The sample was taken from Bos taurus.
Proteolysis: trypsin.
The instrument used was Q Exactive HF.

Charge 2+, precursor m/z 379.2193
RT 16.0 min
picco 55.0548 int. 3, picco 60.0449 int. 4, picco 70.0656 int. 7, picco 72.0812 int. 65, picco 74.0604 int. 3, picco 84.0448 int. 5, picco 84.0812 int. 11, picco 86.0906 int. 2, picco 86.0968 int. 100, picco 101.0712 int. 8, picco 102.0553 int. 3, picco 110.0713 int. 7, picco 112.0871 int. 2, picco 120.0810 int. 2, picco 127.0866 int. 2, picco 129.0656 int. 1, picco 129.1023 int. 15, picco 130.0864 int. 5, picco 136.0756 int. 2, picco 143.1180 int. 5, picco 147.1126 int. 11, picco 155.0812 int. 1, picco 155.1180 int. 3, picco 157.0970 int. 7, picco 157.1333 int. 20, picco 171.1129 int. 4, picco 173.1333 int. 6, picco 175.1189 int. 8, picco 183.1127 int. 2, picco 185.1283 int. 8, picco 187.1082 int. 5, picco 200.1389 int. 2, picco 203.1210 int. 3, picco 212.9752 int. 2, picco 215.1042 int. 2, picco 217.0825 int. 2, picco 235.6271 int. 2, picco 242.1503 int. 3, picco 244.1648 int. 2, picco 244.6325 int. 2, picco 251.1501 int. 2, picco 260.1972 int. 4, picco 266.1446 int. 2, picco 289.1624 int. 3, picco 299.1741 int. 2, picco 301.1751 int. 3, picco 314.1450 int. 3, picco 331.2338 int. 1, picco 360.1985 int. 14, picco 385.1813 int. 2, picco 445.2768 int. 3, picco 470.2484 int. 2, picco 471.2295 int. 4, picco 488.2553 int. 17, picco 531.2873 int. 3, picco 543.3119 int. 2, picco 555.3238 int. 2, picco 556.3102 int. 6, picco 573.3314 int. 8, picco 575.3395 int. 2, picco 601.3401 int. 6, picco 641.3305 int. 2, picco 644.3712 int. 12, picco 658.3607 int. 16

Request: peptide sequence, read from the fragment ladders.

The precursor has m/z 379.2193 and charge 2+, which gives a neutral mass of 756.424 Da.

y ladder from the C-terminus, baseline water + proton = 19.018:
y1 175.1189: +156.1011 = R
y2 289.1624: +114.0435 = N
y3 360.1985: +71.0361 = A
y4 488.2553: +128.0568 = Q
y5 601.3401: +113.0848 = L/I
y6 658.3607: +57.0206 = G
From the last y ion to the whole peptide (MH+): 99.07 = V

Matched to VGLQANR, 756.424 Da calc. The ladders do not distinguish L from I.

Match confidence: 0.99
Assignments:
175.1189	y1 +R
289.1624	y2 +N
360.1985	y3 +A
488.2553	y4 +Q
244.6325	y4²⁺
601.3401	y5 +L
301.1751	y5²⁺
658.3607	y6 +G
157.0970	b2 +VG
470.2484	y4-H2O
471.2295	y4-NH3
641.3305	y6-NH3
129.1023	a2
143.1180	internal-GL-CO
171.1129	internal-GL
242.1503	internal-LQ
314.1450	internal-QAN
72.0812	immonium V
84.0448	immonium Q-NH3
86.0968	immonium L/I
101.0712	immonium Q
112.0871	immonium R-NH3